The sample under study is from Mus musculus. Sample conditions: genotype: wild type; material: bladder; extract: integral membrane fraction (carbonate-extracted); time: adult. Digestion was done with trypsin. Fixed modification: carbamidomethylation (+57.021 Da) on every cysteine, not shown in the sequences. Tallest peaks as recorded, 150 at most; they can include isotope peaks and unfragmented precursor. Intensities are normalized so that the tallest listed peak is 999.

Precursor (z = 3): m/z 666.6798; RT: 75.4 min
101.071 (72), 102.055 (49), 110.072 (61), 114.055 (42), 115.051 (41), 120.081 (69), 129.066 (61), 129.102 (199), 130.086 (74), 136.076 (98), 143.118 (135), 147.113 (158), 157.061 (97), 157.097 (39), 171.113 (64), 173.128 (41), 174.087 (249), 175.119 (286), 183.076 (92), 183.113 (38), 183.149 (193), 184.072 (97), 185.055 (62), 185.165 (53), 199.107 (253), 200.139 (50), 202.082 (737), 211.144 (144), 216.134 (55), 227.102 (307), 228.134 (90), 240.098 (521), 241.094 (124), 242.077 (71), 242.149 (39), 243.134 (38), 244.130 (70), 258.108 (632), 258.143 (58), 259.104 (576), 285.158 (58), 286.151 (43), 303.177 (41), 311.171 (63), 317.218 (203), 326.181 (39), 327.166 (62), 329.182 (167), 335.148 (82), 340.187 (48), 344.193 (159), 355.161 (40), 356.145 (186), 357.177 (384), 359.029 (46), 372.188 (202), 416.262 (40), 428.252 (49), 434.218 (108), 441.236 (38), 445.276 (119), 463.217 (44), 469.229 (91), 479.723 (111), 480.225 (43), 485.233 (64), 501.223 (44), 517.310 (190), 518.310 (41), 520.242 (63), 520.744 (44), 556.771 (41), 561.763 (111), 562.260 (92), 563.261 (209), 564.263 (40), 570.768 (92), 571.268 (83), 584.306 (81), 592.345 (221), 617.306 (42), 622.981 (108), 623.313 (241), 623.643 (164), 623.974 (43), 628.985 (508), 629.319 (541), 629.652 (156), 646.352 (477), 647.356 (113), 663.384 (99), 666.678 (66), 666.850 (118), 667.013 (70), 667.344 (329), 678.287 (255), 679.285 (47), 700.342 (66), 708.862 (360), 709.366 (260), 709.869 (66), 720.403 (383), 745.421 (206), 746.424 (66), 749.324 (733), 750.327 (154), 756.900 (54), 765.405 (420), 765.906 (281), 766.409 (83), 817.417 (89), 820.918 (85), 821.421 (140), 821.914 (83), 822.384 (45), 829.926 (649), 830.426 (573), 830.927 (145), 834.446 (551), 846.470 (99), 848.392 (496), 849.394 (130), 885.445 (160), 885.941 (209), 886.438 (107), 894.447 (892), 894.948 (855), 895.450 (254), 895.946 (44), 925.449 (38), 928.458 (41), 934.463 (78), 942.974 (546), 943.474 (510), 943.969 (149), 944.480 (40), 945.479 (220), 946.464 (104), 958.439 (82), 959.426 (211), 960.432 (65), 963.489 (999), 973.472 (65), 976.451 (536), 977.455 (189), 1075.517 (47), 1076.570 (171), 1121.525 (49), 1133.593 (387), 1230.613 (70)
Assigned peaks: 175.119 = y1 +R, 303.177 = y2 +Q, 416.262 = y3 +L, 517.310 = y4 +T, 646.352 = y5 +E, 745.421 = y6 +V, 846.470 = y7 +T, 708.862 = y12²⁺, 765.405 = y13²⁺ +L, 829.926 = y14²⁺ +E, 894.447 = y15²⁺ +E, 942.974 = y16²⁺ +P, 628.985 = y16³⁺, 211.144 = b2 +LP, 340.187 = b3 +E, 469.229 = b4 +E, 286.151 = y2-NH3, 820.918 = y14-H2O²⁺, 885.445 = y15-H2O²⁺, 885.941 = y15-NH3²⁺, 934.463 = y16-NH3²⁺, 183.149 = a2, 441.236 = a4, 666.678 = p³⁺, 356.145 = PEE internal, 101.071 = Q immonium, 102.055 = E immonium, 518.310 = y4+i, 629.319 = y16³⁺+i, 629.652 = y16³⁺+2i, 647.356 = y5+i, 667.013 = p³⁺+i, 709.366 = y12²⁺+i, 709.869 = y12²⁺+2i, 746.424 = y6+i, 765.906 = y13²⁺+i, 766.409 = y13²⁺+2i, 821.421 = y14-H2O²⁺+i, 830.426 = y14²⁺+i, 830.927 = y14²⁺+2i, 886.438 = y15-NH3²⁺+i, 894.948 = y15²⁺+i, 895.450 = y15²⁺+2i, 895.946 = y15²⁺+3i, 943.474 = y16²⁺+i, 943.969 = y16²⁺+2i
Putative peptide: LPEELGRDQNTVETLQR
Posterior probability: 99%
PTMs: none
Molecular formula: C83H140N26O31
Theoretical neutral mass: 1997.0178 Da
Error: -0.1 ppm
Intensity explained: 40%
From protein: Spectrin beta chain, non-erythrocytic 1 (Sptbn1, Q62261)
Position in protein: 1828-1844
Order not fixed by the main ion series: G6-N10